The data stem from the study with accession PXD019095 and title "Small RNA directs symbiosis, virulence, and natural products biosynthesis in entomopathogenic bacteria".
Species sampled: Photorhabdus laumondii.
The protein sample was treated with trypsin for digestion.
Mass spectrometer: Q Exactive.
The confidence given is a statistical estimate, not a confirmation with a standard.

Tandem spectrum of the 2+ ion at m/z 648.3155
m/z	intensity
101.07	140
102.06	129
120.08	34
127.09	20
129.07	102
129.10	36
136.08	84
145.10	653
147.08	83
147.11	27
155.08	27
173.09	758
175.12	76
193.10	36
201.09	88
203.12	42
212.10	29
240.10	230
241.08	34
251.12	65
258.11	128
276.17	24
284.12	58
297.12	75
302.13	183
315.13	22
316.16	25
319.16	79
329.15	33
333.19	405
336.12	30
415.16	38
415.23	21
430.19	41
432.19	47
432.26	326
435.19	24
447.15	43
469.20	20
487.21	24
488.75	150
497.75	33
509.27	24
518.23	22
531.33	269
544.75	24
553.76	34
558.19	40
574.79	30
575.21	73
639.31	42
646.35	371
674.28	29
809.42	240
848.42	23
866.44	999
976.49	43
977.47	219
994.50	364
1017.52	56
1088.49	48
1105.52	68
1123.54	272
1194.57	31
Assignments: 175.12 -> y1; 276.17 -> y2; 333.19 -> y3; 432.26 -> y4; 531.33 -> y5; 646.35 -> y6; 809.42 -> y7; 866.44 -> y8; 994.50 -> y9; 497.75 -> y9 2+; 1123.54 -> y10; 1194.57 -> y11; 173.09 -> b2; 302.13 -> b3; 430.19 -> b4; 487.21 -> b5; 316.16 -> y3-NH3; 415.23 -> y4-NH3; 848.42 -> y8-H2O; 976.49 -> y9-H2O; 977.47 -> y9-NH3; 488.75 -> y9-H2O 2+; 1105.52 -> y10-H2O; 553.76 -> y10-NH3 2+; 155.08 -> b2-H2O; 284.12 -> b3-H2O; 469.20 -> b5-H2O; 145.10 -> a2; 639.31 -> p-H2O 2+; 201.09 -> internal-AE; 240.10 -> internal-EQ-H2O; 258.11 -> internal-EQ; 297.12 -> internal-EQG-H2O; 315.13 -> internal-EQG; 329.15 -> internal-AEQ; 336.12 -> internal-GYD; 435.19 -> internal-GYDV; 101.07 -> immonium Q; 102.06 -> immonium E; 136.08 -> immonium Y
Peptide call: TAEQGYDVVGTR, 0.99
Calculated monoisotopic mass: 1294.6153 Da
Intensity explained: 86%
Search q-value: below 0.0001
From protein: Undecaprenyl-phosphate 4-deoxy-4-formamido-L-arabinose transferase (arnC, Q7N3Q6)
Taxon: Photorhabdus laumondii
Measured neutral mass: 1294.616 Da
Residues whose order the peaks leave open: none